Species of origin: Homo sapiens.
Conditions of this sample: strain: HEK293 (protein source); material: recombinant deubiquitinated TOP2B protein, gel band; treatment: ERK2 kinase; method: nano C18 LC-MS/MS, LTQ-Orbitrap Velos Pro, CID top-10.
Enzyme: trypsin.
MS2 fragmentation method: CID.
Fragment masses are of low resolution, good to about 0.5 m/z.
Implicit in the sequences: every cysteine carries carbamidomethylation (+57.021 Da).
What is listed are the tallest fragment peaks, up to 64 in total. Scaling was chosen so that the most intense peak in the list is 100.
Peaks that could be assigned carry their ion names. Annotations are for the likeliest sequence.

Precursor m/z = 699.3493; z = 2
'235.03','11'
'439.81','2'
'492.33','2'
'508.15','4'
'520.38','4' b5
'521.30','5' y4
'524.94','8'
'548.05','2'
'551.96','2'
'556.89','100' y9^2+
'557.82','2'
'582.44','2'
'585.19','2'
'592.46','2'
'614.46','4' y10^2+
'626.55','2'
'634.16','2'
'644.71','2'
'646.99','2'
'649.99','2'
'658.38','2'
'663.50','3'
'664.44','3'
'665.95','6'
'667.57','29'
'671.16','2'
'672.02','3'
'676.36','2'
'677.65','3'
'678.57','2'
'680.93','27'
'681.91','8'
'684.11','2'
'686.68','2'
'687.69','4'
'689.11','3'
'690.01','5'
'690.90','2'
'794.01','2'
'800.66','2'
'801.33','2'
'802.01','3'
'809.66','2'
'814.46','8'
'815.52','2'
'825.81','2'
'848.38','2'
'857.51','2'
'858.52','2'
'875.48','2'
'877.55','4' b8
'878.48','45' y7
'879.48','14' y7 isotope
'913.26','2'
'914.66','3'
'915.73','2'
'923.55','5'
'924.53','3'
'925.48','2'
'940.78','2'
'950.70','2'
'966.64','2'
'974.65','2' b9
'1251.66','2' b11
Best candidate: GLDPHPM[+15.9949]LPNYK, probability 99%
PTMs: oxidation on M7
Molecular formula: C63H96N16O18S
Matched intensity: 47%
Bond coverage: 6 of 11
Organism: Homo sapiens
Neutral mass: 1396.684 Da
Order taken from the database: G1-L2, P4-H5, P6-L8, N10-Y11